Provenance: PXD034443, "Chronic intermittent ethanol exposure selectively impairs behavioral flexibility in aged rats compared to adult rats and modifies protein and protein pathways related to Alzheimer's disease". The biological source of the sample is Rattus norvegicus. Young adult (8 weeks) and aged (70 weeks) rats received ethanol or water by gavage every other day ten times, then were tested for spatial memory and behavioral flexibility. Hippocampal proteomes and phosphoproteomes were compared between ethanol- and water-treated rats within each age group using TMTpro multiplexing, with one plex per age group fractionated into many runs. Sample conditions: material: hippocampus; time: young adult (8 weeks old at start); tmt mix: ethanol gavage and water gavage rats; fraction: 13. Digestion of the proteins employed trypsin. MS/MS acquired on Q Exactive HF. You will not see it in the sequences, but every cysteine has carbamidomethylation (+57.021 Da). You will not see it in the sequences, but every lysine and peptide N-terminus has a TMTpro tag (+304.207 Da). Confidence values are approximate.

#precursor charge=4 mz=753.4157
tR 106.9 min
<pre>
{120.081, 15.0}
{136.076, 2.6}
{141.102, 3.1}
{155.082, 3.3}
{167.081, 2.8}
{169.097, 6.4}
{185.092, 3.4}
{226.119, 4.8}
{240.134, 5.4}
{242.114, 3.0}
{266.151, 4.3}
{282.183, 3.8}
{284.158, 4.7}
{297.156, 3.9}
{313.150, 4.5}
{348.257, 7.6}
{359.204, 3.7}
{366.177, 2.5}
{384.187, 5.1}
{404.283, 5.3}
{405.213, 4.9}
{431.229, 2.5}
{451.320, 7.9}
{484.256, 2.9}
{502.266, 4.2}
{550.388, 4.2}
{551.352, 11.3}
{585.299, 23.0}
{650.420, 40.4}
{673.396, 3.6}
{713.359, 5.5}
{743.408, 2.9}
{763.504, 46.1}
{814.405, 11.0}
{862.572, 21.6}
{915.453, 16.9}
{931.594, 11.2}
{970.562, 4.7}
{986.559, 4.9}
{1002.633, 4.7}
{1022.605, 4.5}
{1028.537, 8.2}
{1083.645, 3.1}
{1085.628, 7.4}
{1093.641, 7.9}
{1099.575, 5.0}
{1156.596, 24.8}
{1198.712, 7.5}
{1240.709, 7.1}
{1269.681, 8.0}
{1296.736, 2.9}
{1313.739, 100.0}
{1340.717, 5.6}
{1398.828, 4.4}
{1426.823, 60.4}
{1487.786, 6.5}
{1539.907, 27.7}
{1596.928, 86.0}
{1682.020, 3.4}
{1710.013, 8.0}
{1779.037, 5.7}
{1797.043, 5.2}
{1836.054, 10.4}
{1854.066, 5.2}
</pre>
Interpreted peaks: y3 at 359.20 | y5 at 585.30 | y6 at 713.36 | y7 at 814.41 | y8 at 915.45 | y9 at 1028.54 | y10 at 1099.58 | y11 at 1156.60 | y12 at 1269.68 | y13 at 1340.72 | y14 at 1487.79 | b1 at 404.28 | b2 at 551.35 | b3 at 650.42 | b4 at 763.50 | b5 at 862.57 | b6 at 1022.61 | b7 at 1093.64 | b8 at 1240.71 | internal SVFA at 405.21 | internal FPSV at 431.23 | internal PSVFA at 502.27 | imm F at 120.08
Best hit: VFVLVCAFPSVFAIGALTTQPESPR 0.99
Modified residues: only the fixed ones
Bond coverage: 19 of 24
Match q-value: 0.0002
Protein match: Synaptic vesicle glycoprotein 2A (Sv2a, Q02563)
Protein positions: 335-359
Precursor neutral mass: 3009.634 Da